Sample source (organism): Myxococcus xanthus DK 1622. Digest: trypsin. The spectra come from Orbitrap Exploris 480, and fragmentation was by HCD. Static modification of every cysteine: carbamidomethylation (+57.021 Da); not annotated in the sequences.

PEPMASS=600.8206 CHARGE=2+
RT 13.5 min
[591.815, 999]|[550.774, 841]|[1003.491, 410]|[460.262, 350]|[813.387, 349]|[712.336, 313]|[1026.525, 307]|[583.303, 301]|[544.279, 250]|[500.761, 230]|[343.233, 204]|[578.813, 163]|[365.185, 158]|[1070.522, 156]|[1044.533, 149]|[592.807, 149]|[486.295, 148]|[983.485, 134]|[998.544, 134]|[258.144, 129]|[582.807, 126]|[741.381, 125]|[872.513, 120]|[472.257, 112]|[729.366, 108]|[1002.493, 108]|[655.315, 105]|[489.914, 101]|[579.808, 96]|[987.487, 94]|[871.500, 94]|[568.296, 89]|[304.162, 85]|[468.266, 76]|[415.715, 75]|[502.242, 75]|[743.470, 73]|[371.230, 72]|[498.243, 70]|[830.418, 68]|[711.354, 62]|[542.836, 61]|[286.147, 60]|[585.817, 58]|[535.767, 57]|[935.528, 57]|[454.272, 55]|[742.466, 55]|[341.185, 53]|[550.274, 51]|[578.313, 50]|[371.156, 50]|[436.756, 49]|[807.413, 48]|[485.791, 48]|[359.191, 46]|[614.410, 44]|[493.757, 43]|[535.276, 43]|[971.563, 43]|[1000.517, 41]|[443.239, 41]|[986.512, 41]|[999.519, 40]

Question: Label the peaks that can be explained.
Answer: [(304.162, "y2 +ER"), (460.262, "y3 +R"), (729.366, "y6 +GPD"), (365.185, "y6++"), (830.418, "y7 +T"), (415.715, "y7++"), (472.257, "y8++ +L"), (1000.517, "y9 +G"), (500.761, "y9++"), (544.279, "y10++ +S"), (258.144, "b3 +LSG"), (371.230, "b4 +L"), (741.381, "b8"), (1026.525, "b10 +RE"), (286.147, "y2-H2O"), (443.239, "y3-NH3"), (655.315, "y5-NH3"), (711.354, "y6-H2O"), (712.336, "y6-NH3"), (813.387, "y7-NH3"), (983.485, "y9-NH3"), (1070.522, "y10-NH3"), (535.276, "y10-H2O++"), (535.767, "y10-NH3++"), (454.272, "b5-H2O"), (343.233, "a4"), (591.815, "p-H2O++"), (359.191, "int. SGLT"), (371.156, "int. TGPD")]

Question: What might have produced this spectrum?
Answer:
1. LSGLTGPDRER (confidence 99%)

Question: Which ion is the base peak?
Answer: It is p-H2O++ at m/z 591.815: the whole peptide after loss of water.

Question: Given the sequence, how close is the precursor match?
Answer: That is an error of +0.7 ppm, since the calculated m/z is 600.8202.

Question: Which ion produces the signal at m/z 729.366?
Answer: That's y6 at m/z 729.366, in other words the last 6 residues (GPDRER), charge 1+.